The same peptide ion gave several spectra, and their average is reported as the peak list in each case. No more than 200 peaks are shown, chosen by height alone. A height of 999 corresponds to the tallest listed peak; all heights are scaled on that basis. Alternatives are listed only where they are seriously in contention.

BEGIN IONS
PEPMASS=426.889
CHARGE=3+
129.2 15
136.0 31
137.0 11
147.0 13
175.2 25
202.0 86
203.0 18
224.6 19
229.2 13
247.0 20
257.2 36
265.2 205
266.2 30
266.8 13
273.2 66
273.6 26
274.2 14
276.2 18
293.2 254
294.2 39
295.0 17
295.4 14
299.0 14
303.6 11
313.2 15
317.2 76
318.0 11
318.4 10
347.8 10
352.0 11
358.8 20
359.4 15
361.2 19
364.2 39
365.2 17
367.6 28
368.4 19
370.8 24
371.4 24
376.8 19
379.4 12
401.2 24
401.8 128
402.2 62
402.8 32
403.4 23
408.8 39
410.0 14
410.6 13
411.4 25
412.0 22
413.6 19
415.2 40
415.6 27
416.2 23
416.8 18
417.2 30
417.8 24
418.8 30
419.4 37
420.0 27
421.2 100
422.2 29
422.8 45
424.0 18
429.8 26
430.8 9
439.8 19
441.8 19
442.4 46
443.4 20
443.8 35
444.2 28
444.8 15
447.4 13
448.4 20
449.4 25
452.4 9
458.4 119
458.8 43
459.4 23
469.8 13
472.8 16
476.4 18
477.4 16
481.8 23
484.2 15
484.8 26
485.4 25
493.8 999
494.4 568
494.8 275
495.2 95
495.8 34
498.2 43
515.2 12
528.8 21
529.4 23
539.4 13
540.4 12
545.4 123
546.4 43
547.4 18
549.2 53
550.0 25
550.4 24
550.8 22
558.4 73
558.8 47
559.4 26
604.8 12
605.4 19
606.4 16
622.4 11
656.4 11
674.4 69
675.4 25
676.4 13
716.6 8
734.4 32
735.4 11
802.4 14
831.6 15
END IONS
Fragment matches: 175.2 y1 +R, 317.2 y3 +AA, 448.4 y4 +M, 545.4 y5 +P, 674.4 y6 +E, 401.8 y7^2+ +K, 458.4 y8^2+ +L, 493.8 y9^2+ +A, 293.2 b2 +YE, 364.2 b3 +A, 734.4 b6 +LKE, 265.2 a2, 421.2 parent-H2O^3+, 546.4 y5 isotope, 675.4 y6 isotope, 735.4 b6 isotope
Possible identities:
1. YEALKEPMAAR: confident, 99%
Modified residues: none
Bonds covered: 8 of 10

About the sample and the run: Species of origin: Danio rerio. The method of fragmentation was CID. Fragments were measured at unit resolution, so match them within 0.5 m/z.